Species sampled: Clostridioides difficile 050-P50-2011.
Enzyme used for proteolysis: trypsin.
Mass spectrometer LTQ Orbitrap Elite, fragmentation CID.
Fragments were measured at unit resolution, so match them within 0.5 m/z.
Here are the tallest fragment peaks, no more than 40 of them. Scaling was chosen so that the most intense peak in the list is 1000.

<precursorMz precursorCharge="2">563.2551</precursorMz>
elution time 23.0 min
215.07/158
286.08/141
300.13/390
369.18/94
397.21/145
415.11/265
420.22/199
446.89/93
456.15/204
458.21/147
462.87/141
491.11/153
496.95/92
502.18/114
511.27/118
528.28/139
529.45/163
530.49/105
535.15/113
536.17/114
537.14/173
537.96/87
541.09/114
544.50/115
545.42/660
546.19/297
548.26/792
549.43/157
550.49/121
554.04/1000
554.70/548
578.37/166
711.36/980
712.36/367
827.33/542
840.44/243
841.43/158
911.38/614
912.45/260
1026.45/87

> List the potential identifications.
VDAEYGATDGK [firm]

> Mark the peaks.
215.07 is b2; 286.08 is b3; 397.21 is b4-H2O; 415.11 is b4; 420.22 is y4; 456.15 is y9^2+; 491.11 is y5; 548.26 is y6; 549.43 is y6 isotope; 554.04 is prec-H2O^2+; 578.37 is b5; 711.36 is y7; 712.36 is y7 isotope; 840.44 is y8; 841.43 is y8 isotope; 911.38 is y9; 912.45 is y9 isotope; 1026.45 is y10

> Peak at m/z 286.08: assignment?
It is b3 at m/z 286.08: the first 3 residues (VDA), charge 1+.

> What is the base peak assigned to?
m/z 554.04 is assigned as prec-H2O^2+, that is, the whole peptide after loss of water.

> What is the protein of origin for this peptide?
Rubrerythrin (Rr) (rbr3A_2, A0AAX3GX55), residues 128 to 138 (shared; other genes: 2).

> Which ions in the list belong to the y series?
y4, y5, y6, y7, y8, y9 and y10.